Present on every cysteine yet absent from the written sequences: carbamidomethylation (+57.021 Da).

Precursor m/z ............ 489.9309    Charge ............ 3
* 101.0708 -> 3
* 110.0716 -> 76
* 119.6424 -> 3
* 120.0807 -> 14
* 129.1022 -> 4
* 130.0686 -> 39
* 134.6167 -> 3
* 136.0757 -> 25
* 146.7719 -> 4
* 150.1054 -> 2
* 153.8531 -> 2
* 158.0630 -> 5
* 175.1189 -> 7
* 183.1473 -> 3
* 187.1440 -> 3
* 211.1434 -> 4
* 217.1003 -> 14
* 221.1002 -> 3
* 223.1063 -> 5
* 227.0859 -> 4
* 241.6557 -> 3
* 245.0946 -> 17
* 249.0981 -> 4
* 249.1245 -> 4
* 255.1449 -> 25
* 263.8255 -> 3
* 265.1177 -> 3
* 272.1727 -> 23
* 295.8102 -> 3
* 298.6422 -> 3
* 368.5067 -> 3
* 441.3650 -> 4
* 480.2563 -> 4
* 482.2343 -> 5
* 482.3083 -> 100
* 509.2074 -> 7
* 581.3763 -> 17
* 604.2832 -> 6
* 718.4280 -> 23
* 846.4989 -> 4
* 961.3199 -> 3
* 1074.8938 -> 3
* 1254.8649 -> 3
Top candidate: (+26.02)-MSYTLQHVPIPR - fairly high, 90%
Mods: an acetaldehyde adduct on the N-terminus
Calculated monoisotopic mass: 1466.7704 Da
Share of listed intensity explained: 84%
Cleavages seen: 9 of 11
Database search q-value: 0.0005
Measured neutral mass: 1466.771 Da
Labelled peaks:
- 175.1189: y1
- 272.1727: y2
- 482.3083: y4
- 241.6557: y4++
- 581.3763: y5
- 718.4280: y6
- 846.4989: y7
- 158.0630: b1
- 245.0946: b2
- 509.2074: b4
- 255.1449: y2-NH3
- 227.0859: b2-H2O
- 604.2832: b5-H2O
- 130.0686: a1
- 217.1003: a2
- 183.1473: int(PI-CO)
- 211.1434: int(PI)
- 265.1177: int(YT)
- 480.2563: int(TLQH)
- 101.0708: immonium Q
- 110.0716: immonium H
- 136.0757: immonium Y

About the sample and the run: The specimen is from Homo sapiens. Sample details: run type: fraction series; material: kidney cortex biopsy, pooled; fraction: gel slice 17. Proteolytic enzyme: trypsin. Acquired on Q Exactive HF.